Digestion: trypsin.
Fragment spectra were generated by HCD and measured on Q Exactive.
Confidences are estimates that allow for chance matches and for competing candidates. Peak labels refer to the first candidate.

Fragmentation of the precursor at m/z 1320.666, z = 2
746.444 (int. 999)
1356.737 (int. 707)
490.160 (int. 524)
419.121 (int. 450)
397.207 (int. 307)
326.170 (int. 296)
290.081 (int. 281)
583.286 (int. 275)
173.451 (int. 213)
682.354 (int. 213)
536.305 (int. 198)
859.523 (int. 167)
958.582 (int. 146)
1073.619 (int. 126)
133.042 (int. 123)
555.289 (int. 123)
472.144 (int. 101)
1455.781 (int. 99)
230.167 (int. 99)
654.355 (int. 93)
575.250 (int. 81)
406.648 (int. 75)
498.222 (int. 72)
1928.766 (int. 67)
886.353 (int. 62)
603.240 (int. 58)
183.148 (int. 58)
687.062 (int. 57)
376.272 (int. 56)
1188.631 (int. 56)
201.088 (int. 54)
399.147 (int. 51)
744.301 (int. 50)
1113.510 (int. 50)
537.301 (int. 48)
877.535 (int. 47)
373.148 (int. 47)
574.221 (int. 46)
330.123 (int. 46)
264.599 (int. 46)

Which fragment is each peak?
376.272 [y1 +K[+229.1629]], 536.305 [y2 +C[+57.0215]], 746.444 [y4 +PL], 859.523 [y5 +L], 958.582 [y6 +V], 1073.619 [y7 +D], 1188.631 [y8 +D], 1356.737 [y10 +PA], 1455.781 [y11 +V], 290.081 [b2 +C[+57.0215]E], 419.121 [b3 +E], 490.160 [b4 +A], 603.240 [b5 +I], 472.144 [b4-H2O], 133.042 [a1], 575.250 [a5], 326.170 [int PLD], 373.148 [int DAW], 397.207 [int PLDA], 399.147 [int PADD], 583.286 [int PLDAW], 682.354 [int PLDAWV], 230.167 [cleaved tag]

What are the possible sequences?
C[+57.0215]EEAIPLDAWVPADDVLPLC[+57.0215]K[+229.1629]
Confidence: 0.99
Close rivals: none close

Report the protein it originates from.
Ferredoxin--nitrite reductase, chloroplastic (NIR1, Q39161), residues 293 to 313 (not unique: other genes encoding it, 3).